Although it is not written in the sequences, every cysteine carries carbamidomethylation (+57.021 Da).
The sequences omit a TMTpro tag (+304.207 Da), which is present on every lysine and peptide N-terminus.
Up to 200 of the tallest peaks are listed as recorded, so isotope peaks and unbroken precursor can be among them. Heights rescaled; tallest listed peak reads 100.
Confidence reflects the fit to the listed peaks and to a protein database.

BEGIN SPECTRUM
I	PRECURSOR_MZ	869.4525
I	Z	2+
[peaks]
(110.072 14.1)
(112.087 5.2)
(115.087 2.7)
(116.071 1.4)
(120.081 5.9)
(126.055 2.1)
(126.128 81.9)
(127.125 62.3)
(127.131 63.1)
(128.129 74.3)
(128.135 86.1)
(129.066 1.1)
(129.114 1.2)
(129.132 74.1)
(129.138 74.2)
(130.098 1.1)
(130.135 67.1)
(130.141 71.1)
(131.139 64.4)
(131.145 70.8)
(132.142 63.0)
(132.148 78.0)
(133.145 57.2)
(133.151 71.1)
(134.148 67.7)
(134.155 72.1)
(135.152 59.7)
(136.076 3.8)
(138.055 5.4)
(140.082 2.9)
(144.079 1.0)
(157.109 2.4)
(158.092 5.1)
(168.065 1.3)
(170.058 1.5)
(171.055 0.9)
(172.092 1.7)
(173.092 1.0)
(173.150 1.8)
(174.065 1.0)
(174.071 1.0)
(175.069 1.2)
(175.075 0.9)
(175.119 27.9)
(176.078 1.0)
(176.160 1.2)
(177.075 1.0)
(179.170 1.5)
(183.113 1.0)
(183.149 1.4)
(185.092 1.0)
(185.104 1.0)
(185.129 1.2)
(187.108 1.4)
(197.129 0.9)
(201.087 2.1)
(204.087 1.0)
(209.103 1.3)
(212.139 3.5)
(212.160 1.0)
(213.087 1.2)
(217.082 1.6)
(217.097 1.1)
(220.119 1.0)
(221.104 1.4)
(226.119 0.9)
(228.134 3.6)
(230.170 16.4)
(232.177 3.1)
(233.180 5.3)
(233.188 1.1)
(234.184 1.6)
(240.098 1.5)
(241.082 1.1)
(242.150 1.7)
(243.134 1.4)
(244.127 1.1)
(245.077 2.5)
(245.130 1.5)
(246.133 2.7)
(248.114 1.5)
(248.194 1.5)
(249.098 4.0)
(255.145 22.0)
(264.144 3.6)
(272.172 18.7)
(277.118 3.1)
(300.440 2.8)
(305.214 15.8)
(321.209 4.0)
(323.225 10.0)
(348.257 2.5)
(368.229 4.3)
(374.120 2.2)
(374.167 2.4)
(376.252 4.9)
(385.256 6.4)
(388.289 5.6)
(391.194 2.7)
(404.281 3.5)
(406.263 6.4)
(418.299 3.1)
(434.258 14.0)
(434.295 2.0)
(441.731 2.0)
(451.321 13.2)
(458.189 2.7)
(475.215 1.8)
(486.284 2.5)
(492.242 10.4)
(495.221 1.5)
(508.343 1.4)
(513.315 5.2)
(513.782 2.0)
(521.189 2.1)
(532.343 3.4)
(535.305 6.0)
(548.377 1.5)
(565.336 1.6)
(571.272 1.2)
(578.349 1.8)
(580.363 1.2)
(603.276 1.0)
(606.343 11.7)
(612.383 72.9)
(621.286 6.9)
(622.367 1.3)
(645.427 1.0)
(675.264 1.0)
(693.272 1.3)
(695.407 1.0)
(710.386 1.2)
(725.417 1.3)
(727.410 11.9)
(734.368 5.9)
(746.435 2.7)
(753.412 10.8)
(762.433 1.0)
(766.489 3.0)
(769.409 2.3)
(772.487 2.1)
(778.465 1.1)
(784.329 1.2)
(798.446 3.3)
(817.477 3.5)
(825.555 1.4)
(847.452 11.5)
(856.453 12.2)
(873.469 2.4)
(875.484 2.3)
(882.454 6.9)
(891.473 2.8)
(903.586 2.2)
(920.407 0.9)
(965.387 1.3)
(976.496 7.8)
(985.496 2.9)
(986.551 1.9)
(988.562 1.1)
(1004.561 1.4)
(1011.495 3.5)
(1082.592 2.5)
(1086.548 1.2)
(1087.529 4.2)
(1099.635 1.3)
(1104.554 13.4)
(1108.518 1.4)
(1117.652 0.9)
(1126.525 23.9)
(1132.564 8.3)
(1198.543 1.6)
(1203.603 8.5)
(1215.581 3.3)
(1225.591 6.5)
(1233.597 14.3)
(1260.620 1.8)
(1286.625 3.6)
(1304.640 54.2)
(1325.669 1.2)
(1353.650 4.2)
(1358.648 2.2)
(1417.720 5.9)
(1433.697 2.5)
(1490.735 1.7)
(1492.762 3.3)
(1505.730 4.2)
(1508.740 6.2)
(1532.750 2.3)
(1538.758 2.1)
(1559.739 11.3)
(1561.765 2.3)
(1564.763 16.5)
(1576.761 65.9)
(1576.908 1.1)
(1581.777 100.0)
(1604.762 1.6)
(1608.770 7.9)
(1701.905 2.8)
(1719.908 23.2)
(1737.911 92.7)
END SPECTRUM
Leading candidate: ETAFEEDVQLPR
Confidence in the match: confident, 99%
Other possibilities: none in contention
Modifications: only the fixed ones
Molecular formula: C70[13C]7H121N17[15N]2O26
Calculated mass: 1736.8906 Da
Precursor error: -0.1 ppm
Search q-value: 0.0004
Organism: Homo sapiens
Order not fixed by the main ion series: none
Assignments:
- 112.087: imm(R-NH3)
- 120.081: imm(F)
- 126.128: reporter
- 127.125: reporter
- 127.131: reporter
- 128.129: reporter
- 128.135: reporter
- 129.114: imm(R)
- 129.132: reporter
- 129.138: reporter
- 130.135: reporter
- 130.141: reporter
- 131.139: reporter
- 131.145: reporter
- 132.142: reporter
- 132.148: reporter
- 133.145: reporter
- 133.151: reporter
- 134.148: reporter
- 134.155: reporter
- 135.152: reporter
- 157.109: y1-H2O
- 158.092: y1-NH3
- 175.119: y1
- 255.145: y2-NH3
- 272.172: y2
- 305.214: intact tag
- 368.229: y3-NH3
- 374.120: EED internal
- 385.256: y3
- 406.263: a1
- 434.258: b1
- 513.315: y4
- 521.189: FEED internal
- 535.305: b2
- 578.349: a3
- 606.343: b3
- 612.383: y5
- 710.386: y6-NH3
- 725.417: a4
- 727.410: y6
- 753.412: b4
- 856.453: y7
- 882.454: b5
- 985.496: y8
- 1011.495: b6
- 1108.518: b7-H2O
- 1126.525: b7
- 1132.564: y9
- 1203.603: y10
- 1225.591: b8
- 1304.640: y11
- 1353.650: b9

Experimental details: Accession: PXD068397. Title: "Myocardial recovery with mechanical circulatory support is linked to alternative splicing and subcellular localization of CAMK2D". The sample under study is from Homo sapiens. Heart tissue reduced/alkylated (TCEP, chloroacetamide), SP3 Lys-C/trypsin digestion, TiO2 then Fe-NTA phosphopeptide enrichment, TMTpro labelling, high-pH reversed-phase fractionation into 12 fractions, nanoLC C18 on Q Exactive HF-X, DDA top15 HCD. Enzyme: trypsin. Measured on Q Exactive HF-X. The software merged each recognised isotope cluster into one peak at charge 1.